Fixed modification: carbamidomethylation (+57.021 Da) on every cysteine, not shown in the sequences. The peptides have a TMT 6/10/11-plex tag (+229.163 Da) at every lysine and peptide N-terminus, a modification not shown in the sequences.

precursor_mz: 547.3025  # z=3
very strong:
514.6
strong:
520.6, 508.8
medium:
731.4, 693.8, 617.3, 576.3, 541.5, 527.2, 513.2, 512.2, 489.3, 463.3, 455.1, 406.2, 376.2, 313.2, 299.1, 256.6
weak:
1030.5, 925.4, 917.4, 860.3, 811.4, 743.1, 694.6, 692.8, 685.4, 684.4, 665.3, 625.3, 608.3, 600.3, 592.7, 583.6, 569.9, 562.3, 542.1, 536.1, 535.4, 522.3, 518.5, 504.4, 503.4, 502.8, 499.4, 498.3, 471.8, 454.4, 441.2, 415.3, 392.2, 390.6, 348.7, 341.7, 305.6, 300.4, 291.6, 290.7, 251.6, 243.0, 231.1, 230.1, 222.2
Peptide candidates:
- RGS[Phospho]IGENQIK (0.99)
Calculated mass: 1638.8860 Da; Precursor mass error: -0.2 ppm; Intensity explained: 60%; Bonds covered: 7 of 9
Fragment assignments: 514.6 precursor-H3PO4+++, 376.2 y1+, 541.5 precursor-H2O+++, 256.6 b3-H3PO4++, 489.3 y2+, 313.2 b4-H3PO4++, 527.2 b8-H3PO4++, 455.1 b6++, 463.3 b7-H3PO4++, 576.3 b8++, 731.4 y4+, 406.2 b6-H3PO4++, 617.3 y3+, 305.6 b3++, 341.7 b5-H3PO4++, 917.4 y6+, 600.3 y3-NH3+, 390.6 b5++, 415.3 a2+, 1030.5 y7+, 583.6 b9-H3PO4++, 811.4 b6-H3PO4+, 925.4 b7-H3PO4+, 625.3 b4-H3PO4+

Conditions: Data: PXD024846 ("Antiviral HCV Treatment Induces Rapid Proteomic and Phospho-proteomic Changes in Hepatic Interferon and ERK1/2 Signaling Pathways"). The sample was sourced from Homo sapiens. Sample details: material: liver biopsy; clinical group: chronic hepatitis C virus infection; treatment: before and after direct-acting antiviral therapy mixed in TMT plex. Measured on Orbitrap Fusion. Fragments were measured at unit resolution, so match them within 0.5 m/z.